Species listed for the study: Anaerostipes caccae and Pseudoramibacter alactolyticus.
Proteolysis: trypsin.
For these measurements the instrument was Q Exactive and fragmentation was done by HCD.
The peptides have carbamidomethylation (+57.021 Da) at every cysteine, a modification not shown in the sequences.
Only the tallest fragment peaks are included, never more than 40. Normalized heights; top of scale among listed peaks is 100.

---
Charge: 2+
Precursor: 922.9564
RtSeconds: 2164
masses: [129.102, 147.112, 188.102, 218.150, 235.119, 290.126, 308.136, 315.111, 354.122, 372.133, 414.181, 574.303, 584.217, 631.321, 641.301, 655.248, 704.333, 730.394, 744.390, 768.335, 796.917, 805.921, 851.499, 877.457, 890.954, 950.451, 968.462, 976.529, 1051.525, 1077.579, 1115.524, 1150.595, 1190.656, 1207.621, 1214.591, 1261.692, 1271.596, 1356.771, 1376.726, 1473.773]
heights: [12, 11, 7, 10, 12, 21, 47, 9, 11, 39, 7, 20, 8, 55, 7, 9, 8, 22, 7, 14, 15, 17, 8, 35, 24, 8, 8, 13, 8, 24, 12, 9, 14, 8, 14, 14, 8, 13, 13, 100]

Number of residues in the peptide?
Its length is 17 residues.

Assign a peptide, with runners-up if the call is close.
1. SM(+15.99)HPDALTVFVGPCVAK (99%)

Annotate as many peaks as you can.
129.102 y1-H2O | 147.112 y1 | 218.150 y2 | 235.119 int. HP | 308.136 b3-CH4SO | 315.111 int. GPC | 354.122 b3-H2O | 372.133 b3 | 414.181 int. VGPC | 574.303 y5 | 584.217 b5 | 631.321 y6 | 655.248 b6 | 704.333 b7-CH4SO | 730.394 y7 | 768.335 b7 | 796.917 y15-H2O++ | 805.921 y15++ | 877.457 y8 | 890.954 p-CH4SO++ | 950.451 b9-H2O | 968.462 b9 | 976.529 y9 | 1051.525 b10-CH4SO | 1077.579 y10 | 1115.524 b10 | 1150.595 b11-CH4SO | 1190.656 y11 | 1214.591 b11 | 1261.692 y12 | 1271.596 b12 | 1376.726 y13 | 1473.773 y14